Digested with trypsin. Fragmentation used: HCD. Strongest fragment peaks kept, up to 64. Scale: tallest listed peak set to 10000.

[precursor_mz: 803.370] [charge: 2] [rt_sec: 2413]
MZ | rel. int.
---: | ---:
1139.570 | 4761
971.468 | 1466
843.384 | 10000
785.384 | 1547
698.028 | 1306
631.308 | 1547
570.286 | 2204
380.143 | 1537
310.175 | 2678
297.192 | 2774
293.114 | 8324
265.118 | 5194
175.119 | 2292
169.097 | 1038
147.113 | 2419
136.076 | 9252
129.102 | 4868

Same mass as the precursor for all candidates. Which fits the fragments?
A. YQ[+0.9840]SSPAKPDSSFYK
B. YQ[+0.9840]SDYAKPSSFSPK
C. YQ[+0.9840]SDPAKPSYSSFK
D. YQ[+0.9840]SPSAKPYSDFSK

The answer is A, YQ[+0.9840]SSPAKPDSSFYK.

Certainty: highly likely
Peak annotations: 129.102 is y1-H2O, 136.076 is immonium Y, 147.113 is y1, 169.097 is int. PA, 265.118 is a2, 293.114 is b2, 297.192 is int. PAK, 310.175 is y2, 380.143 is b3, 570.286 is y10++, 631.308 is y5, 843.384 is y7, 971.468 is y8, 1139.570 is y10